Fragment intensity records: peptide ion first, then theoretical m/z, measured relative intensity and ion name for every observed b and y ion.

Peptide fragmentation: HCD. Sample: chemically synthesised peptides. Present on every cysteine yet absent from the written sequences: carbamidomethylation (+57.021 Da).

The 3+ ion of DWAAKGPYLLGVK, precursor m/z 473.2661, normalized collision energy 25
147.113:3 (y1+)
208.647:1 (y4++)
246.181:1 (y2+)
265.189:1 (y5++)
302.114:17 (b2+)
303.203:5 (y3+)
373.151:2 (b3+)
395.247:1 (y7++)
416.287:6 (y4+)
423.758:1 (y8++)
444.188:1 (b4+)
487.805:16 (y9++)
523.324:15 (y10++)
529.371:3 (y5+)
558.842:100 (y11++)
629.304:1 (b6+)
651.882:2 (y12++)
692.434:2 (y6+)
789.487:6 (y7+)
846.508:20 (y8+)
889.420:2 (b8+)
974.603:2 (y9+)
1002.504:1 (b9+)

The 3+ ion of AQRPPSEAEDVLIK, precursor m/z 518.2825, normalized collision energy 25
147.113:11 (y1+)
200.103:16 (b2+)
227.132:1 (b4++)
260.197:8 (y2+)
275.658:3 (b5++)
319.174:9 (b6++)
356.204:12 (b3+)
358.713:2 (y6++)
373.281:7 (y3+)
383.696:20 (b7++)
394.232:10 (y7++)
419.214:16 (b8++)
453.257:3 (b4+)
458.753:1 (y8++)
472.349:8 (y4+)
483.736:6 (b9++)
541.249:6 (b10++)
550.795:1 (y10++)
587.376:24 (y5+)
590.783:8 (b11++)
599.322:17 (y11++)
637.342:10 (b6+)
647.325:4 (b12++)
677.372:100 (y12++)
703.867:1 (b13++)
716.419:32 (y6+)
741.402:30 (y13++)
766.384:19 (b7+)
787.456:37 (y7+)
837.421:6 (b8+)
916.499:12 (y8+)
1003.531:6 (y9+)
1081.491:2 (b10+)
1100.583:1 (y10+)
1180.559:1 (b11+)
1197.636:1 (y11+)
1293.643:1 (b12+)

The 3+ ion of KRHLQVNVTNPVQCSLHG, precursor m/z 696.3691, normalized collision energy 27
213.098:24 (y2+)
332.206:6 (b5++)
381.740:10 (b6++)
413.214:7 (y4+)
438.762:48 (b7++)
449.216:88 (y8++)
488.296:64 (b8++)
506.237:17 (y9++)
535.346:5 (b4+)
538.820:49 (b9++)
556.761:5 (y10++)
573.245:12 (y5+)
595.841:100 (b10++)
644.368:18 (b11++)
693.902:17 (b12++)
701.304:31 (y6+)
757.931:8 (b13++)
762.473:7 (b6+)
800.372:13 (y7+)
876.516:5 (b7+)
897.425:93 (y8+)
938.005:9 (b16++)
980.003:6 (y17++)
1011.468:27 (y9+)
1112.515:28 (y10+)
1190.675:13 (b10+)

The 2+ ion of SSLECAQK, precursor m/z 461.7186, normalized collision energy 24
147.113:16 (y1+)
175.071:36 (b2+)
275.171:5 (y2+)
288.155:4 (b3+)
318.145:1 (y5++)
346.208:7 (y3+)
374.687:41 (y6++)
417.198:3 (b4+)
418.203:8 (y7++)
506.239:41 (y4+)
577.229:1 (b5+)
635.282:100 (y5+)
648.266:2 (b6+)
748.366:97 (y6+)
835.398:14 (y7+)

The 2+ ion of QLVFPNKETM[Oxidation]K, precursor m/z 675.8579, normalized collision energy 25
147.113:6 (y1+)
242.150:48 (b2+)
294.148:4 (y2+)
341.218:56 (b3+)
395.196:10 (y3+)
432.218:21 (y7++)
505.752:22 (y8++)
524.238:3 (y4+)
555.287:19 (y9++)
611.829:10 (y10++)
652.333:3 (y5+)
766.376:3 (y6+)
863.429:100 (y7+)
1010.498:66 (y8+)
1109.566:44 (y9+)
1204.603:2 (b10+)

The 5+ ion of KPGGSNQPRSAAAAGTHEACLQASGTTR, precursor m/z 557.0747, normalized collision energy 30
175.119:6 (y1+)
226.155:4 (b2+)
261.138:2 (y5++)
276.167:4 (y2+)
377.214:7 (y3+)
434.236:37 (y4+)
521.268:75 (y5+)
530.269:9 (b17+++)
541.273:3 (b6+)
567.937:2 (y17+++)
573.284:45 (b18+++)
576.299:11 (b12++)
591.616:4 (y18+++)
592.305:87 (y6+)
596.963:78 (b19+++)
611.818:12 (b13++)
620.627:29 (y19+++)
647.337:2 (b14++)
650.306:100 (b20+++)
669.331:2 (b7+)
675.847:3 (b15++)
688.001:15 (b21+++)
720.363:10 (y7+)
726.371:10 (b16++)
730.687:11 (b22+++)
754.366:3 (b23+++)
780.365:2 (y15++)
794.901:4 (b17++)
859.422:1 (b18++)
894.940:4 (b19++)
974.956:1 (b20++)
1031.498:1 (b21++)

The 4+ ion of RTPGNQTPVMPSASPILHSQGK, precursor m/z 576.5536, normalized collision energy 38
147.113:55 (y1+)
204.134:24 (y2+)
206.619:5 (b4++)
258.156:50 (b2+)
263.640:33 (b5++)
327.670:31 (b6++)
335.188:6 (y6++)
378.193:31 (b7++)
407.891:16 (y12+++)
412.230:57 (b4+)
419.225:44 (y4+)
426.720:7 (b8++)
440.256:26 (y8++)
476.254:8 (b9++)
483.772:11 (y9++)
519.291:10 (y10++)
526.273:84 (b5+)
556.284:68 (y5+)
562.807:15 (y11++)
611.333:90 (y12++)
654.332:89 (b6+)
669.368:42 (y6+)
676.853:28 (y13++)
755.379:56 (b7+)
774.914:7 (y15++)
782.452:8 (y7+)
852.432:22 (b8+)
879.505:100 (y8+)
951.501:28 (b9+)
966.537:25 (y9+)
1037.574:23 (y10+)
1082.541:7 (b10+)
1124.606:27 (y11+)
1221.659:55 (y12+)
1352.699:8 (y13+)

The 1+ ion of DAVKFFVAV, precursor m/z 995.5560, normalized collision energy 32
187.071:23 (b2+)
189.123:3 (y2+)
286.140:34 (b3+)
414.235:21 (b4+)
561.303:100 (b5+)
708.372:63 (b6+)
710.424:16 (y6+)
807.440:33 (b7+)
878.477:16 (b8+)